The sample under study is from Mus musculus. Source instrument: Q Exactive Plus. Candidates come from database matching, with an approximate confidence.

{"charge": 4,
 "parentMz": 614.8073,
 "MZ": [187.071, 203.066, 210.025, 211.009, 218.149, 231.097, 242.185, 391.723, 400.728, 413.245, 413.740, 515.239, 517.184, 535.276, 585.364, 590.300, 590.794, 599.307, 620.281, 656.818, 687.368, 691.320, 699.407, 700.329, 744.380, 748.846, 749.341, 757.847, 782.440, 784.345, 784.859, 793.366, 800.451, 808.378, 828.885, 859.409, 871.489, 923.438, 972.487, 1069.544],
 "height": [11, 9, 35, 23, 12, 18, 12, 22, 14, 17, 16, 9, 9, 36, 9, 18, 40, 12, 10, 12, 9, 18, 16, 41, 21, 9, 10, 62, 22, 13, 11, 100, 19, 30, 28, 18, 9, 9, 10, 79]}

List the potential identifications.
IKTELNTAADSDQPLDKTC(+57.02)HAK
Match confidence: very high, 99%
Other candidates: none

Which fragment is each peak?
y14++ (793.366) | y9 (1069.544) | y13++ (757.847) | y12++ (700.329) | y10-NH3++ (590.794) | y9++ (535.276) | y15++ (828.885) | b7-H2O (782.440) | b7-H2O++ (391.723) | y6 (744.380) | b7 (800.451) | y10-H2O++ (590.300) | TE internal (231.097) | y7 (859.409) | b6 (699.407) | b7++ (400.728) | b2 (242.185) | y2 (218.149) | y11++ (656.818) | y10++ (599.307) | y14-NH3++ (784.859) | AD internal (187.071) | y8 (972.487) | y13-NH3++ (749.341) | y4 (515.239) | b5 (585.364) | b8 (871.489) | DS internal (203.066) | y13-H2O++ (748.846)

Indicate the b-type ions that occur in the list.
b2, b5, b6, b7 and b8.